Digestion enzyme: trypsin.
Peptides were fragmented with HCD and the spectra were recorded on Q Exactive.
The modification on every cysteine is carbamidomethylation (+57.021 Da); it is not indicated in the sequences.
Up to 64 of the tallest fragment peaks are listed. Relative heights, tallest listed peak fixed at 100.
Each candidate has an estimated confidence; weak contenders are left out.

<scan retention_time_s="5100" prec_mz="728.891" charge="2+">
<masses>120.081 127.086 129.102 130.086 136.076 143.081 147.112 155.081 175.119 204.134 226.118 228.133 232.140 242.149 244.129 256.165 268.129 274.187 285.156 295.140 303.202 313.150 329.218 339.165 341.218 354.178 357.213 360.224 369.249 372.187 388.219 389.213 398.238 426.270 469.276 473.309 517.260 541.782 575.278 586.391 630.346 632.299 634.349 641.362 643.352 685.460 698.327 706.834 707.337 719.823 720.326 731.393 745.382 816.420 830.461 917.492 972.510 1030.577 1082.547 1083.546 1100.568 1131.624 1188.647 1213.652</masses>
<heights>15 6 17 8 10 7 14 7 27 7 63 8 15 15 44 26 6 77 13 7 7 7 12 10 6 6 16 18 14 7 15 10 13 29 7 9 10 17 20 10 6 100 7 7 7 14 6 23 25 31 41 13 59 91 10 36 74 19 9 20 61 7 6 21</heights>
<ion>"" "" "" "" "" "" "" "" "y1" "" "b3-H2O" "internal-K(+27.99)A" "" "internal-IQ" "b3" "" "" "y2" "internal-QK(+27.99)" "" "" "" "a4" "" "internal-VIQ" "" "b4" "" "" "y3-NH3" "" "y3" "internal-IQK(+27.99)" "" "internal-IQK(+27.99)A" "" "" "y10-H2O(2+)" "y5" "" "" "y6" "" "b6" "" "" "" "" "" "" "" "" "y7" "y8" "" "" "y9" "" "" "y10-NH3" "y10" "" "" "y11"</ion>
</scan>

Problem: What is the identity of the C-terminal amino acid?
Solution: Arginine (R).

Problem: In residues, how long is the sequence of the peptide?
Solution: 14 amino acid residues.

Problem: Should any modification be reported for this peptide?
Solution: Yes, the following: formylation on K6.

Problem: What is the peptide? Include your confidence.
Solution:
- GSVIQK(+27.99)ALGGEDVR - good, 90%

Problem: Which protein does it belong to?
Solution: Alpha-2-HS-glycoprotein (AHSG, P12763, Bos taurus), residues 232 to 245.

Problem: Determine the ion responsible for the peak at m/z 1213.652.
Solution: m/z 1213.652 represents y11, namely the last 11 residues (IQKALGGEDVR), charge 1+.

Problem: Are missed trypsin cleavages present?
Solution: Zero.

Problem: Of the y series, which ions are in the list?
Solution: y1, y2, y3, y5, y6, y7, y8, y9, y10 and y11.